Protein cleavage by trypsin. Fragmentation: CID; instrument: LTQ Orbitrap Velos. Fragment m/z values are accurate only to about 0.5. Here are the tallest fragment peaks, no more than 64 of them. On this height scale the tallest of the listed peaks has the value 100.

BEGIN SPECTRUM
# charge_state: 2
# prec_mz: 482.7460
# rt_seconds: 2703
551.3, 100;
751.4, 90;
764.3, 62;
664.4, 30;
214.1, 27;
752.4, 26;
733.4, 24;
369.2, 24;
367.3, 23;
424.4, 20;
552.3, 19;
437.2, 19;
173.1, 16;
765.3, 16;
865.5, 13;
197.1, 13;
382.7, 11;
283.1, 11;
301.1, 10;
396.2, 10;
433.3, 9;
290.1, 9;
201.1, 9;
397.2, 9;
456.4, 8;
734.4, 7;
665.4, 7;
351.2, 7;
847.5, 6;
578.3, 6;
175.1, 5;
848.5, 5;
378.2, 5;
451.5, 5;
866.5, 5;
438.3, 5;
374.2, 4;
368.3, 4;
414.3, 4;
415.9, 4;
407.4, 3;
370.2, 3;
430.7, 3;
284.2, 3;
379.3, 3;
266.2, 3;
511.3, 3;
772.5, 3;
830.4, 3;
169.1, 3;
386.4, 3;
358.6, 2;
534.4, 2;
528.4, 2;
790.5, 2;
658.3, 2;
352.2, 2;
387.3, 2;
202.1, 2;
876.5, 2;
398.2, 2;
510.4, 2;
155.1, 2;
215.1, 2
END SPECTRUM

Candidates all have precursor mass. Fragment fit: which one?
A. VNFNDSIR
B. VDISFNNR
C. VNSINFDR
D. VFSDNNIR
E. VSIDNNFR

C.

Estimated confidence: very high
Labelled peaks: 175.1 (y1 +R); 290.1 (y2 +D); 437.2 (y3 +F); 551.3 (y4 +N); 664.4 (y5 +I); 751.4 (y6 +S); 865.5 (y7 +N); 433.3 (y7++); 214.1 (b2 +VN); 301.1 (b3 +S); 414.3 (b4 +I); 528.4 (b5 +N); 790.5 (b7 +FD); 733.4 (y6-H2O); 367.3 (y6-H2O++); 847.5 (y7-H2O); 424.4 (y7-H2O++); 197.1 (b2-NH3); 283.1 (b3-H2O); 396.2 (b4-H2O); 511.3 (b5-NH3); 658.3 (b6-NH3); 772.5 (b7-H2O); 438.3 (y3 M+1); 552.3 (y4 M+1); 665.4 (y5 M+1); 752.4 (y6 M+1); 866.5 (y7 M+1)